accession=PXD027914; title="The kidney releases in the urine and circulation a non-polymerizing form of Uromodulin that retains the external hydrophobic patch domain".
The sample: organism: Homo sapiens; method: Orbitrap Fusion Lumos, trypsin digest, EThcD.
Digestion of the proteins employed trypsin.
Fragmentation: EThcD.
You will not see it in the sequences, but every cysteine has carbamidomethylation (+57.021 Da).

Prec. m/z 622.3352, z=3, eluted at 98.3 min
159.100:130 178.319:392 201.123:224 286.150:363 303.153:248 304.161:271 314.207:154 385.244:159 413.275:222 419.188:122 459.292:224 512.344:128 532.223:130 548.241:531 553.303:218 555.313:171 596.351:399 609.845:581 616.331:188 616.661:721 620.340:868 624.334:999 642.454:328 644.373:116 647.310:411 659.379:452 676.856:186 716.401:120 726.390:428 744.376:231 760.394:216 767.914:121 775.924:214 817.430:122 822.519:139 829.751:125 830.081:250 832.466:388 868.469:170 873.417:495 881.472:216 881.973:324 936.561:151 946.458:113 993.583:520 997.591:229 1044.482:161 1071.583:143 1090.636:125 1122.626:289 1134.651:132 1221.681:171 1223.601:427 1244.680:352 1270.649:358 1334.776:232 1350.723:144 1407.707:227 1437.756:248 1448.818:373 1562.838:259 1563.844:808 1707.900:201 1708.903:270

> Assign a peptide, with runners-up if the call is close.
1. SLIQHLINGELVNDSGR	0.99

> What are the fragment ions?
159.100 z1; 201.123 b2; 303.153 z3; 304.161 z3+H; 314.207 b3; 419.188 z4+H; 459.292 c4; 532.223 z5; 548.241 y5; 553.303 b10^2; 596.351 c5; 609.845 b11^2; 616.331 precursor-H2O^3; 616.661 precursor-NH3^3; 647.310 y6; 659.379 b12^2; 716.401 b13^2; 744.376 z7; 760.394 y7; 817.430 b15^2; 822.519 c7; 873.417 z8; 881.472 z16^2; 881.973 z16^2 iso1; 936.561 c8; 946.458 y9; 993.583 c9; 1044.482 z10; 1122.626 c10; 1270.649 z12; 1334.776 c12; 1407.707 z13; 1448.818 c13; 1562.838 c14-H; 1563.844 c14; 1707.900 c16; 1708.903 c16 iso1

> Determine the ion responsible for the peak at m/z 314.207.
That peak, m/z 314.207, is b3: the first 3 residues (SLI), charge 1+.

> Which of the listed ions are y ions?
y5, y6, y7 and y9.

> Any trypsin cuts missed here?
There are none.